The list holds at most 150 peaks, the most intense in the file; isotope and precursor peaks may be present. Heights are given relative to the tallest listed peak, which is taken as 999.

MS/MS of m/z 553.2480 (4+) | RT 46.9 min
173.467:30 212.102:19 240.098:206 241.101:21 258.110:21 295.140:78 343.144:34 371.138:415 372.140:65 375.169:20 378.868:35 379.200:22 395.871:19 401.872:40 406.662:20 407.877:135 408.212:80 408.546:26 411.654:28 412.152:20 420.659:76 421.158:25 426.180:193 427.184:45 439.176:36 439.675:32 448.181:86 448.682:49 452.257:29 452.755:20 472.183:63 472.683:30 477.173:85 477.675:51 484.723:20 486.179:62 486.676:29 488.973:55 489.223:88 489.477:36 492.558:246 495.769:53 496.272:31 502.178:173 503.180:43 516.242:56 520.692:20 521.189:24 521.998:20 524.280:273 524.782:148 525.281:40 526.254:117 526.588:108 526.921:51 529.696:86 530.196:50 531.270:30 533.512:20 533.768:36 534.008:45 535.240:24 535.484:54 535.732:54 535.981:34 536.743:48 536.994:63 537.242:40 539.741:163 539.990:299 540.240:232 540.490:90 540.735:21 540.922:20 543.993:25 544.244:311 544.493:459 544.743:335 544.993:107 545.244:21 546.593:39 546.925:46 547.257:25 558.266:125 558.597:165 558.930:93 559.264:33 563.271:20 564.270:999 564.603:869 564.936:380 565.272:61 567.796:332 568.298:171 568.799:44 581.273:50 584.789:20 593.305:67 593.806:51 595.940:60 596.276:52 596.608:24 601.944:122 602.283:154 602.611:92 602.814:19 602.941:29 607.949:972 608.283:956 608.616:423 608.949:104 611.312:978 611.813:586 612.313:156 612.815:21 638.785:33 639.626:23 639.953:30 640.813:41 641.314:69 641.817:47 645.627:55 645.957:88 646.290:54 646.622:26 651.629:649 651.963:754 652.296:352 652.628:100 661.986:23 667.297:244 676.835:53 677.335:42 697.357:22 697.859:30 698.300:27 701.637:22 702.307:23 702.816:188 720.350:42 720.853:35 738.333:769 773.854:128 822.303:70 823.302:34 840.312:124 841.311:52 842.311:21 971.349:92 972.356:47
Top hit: EQMMNHSMSSGSGSLRTNQK
Confidence: secure, 99%
Formula: C85H144N30O33S3 | Bonds covered: 11 of 19 | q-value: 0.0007 | Source protein: Disks large homolog 2 (Dlg2, Q91XM9) | Protein positions: 517-536 | Species: Mus musculus | Precursor neutral mass: 2208.963 Da | Order not fixed by the main ion series: E1-Q2, G13-K20
Marked peaks: {"452.257": "y8^2", "495.769": "y9^2", "524.280": "y10^2", "567.796": "y11^2", "378.868": "y11^3", "611.312": "y12^2", "407.877": "y12^3", "676.835": "y13^2", "720.350": "y14^2", "526.254": "y15^3", "564.270": "y16^3", "607.949": "y17^3", "651.629": "y18^3", "488.973": "y18^4", "258.110": "b2", "240.098": "b2-18", "371.138": "b3-18", "502.178": "b4-18", "840.312": "b7-18", "420.659": "b7-18^2", "971.349": "b8-18", "486.179": "b8-18^2", "529.696": "b9-18^2", "241.101": "b2-18 M+1", "372.140": "b3-18 M+1", "379.200": "y11^3 M+1", "408.212": "y12^3 M+1", "408.546": "y12^3 M+2", "421.158": "b7-18^2 M+1", "452.755": "y8^2 M+1", "486.676": "b8-18^2 M+1", "489.223": "y18^4 M+1", "489.477": "y18^4 M+2", "496.272": "y9^2 M+1", "503.180": "b4-18 M+1", "524.782": "y10^2 M+1", "525.281": "y10^2 M+2", "526.588": "y15^3 M+1", "526.921": "y15^3 M+2", "530.196": "b9-18^2 M+1", "564.603": "y16^3 M+1", "564.936": "y16^3 M+2", "565.272": "y16^3 M+3", "568.298": "y11^2 M+1", "568.799": "y11^2 M+2", "608.283": "y17^3 M+1", "608.616": "y17^3 M+2", "608.949": "y17^3 M+3", "611.813": "y12^2 M+1", "612.313": "y12^2 M+2", "612.815": "y12^2 M+3", "651.963": "y18^3 M+1", "652.296": "y18^3 M+2", "652.628": "y18^3 M+3", "677.335": "y13^2 M+1", "720.853": "y14^2 M+1", "841.311": "b7-18 M+1", "842.311": "b7-18 M+2", "972.356": "b8-18 M+1"}

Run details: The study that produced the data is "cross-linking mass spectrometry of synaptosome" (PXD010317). Sample organism: Mus musculus. Conditions of this sample: run type: fraction series; strain: C57BL/6; material: hippocampus; extract: synaptosome fraction; treatment: DSSO cross-linking; fraction: SCX fraction 18. Protease used: trypsin. Acquired on LTQ Orbitrap Elite with CID.